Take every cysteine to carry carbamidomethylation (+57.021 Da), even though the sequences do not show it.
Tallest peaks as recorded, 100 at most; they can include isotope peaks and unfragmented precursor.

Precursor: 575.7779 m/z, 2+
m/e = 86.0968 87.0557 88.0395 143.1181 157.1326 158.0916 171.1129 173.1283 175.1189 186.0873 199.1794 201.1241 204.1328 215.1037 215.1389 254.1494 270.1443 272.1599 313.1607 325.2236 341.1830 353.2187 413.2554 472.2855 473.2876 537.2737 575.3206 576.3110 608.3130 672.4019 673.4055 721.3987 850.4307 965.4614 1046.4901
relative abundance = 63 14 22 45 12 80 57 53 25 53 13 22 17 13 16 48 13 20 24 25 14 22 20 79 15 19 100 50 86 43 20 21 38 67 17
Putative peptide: NADELAQYAR
Chance of being right: 99%
Backbone bonds with an ion: 6 of 9
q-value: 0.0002
Taxon: Chlamydomonas reinhardtii
Order not shown by the fragments: N1-A2, Q7-A9
Peak assignments: 86.0968 immonium L/I | 87.0557 a1 | 88.0395 immonium D | 158.0916 a2 | 175.1189 y1 | 186.0873 b2 | 537.2737 y4 | 608.3130 y5 | 721.3987 y6 | 850.4307 y7 | 965.4614 y8

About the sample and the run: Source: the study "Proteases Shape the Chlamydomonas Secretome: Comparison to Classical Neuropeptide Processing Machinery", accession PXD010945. The sample analysed here came from Chlamydomonas reinhardtii. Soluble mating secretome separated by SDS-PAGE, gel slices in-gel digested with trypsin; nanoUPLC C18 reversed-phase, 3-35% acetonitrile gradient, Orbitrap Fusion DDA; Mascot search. Recorded for this sample: material: soluble secretome of mating gametes; extract: SDS-PAGE gel slice, tryptic digest. The proteins underwent trypsin digestion. Spectra were acquired on Orbitrap Fusion.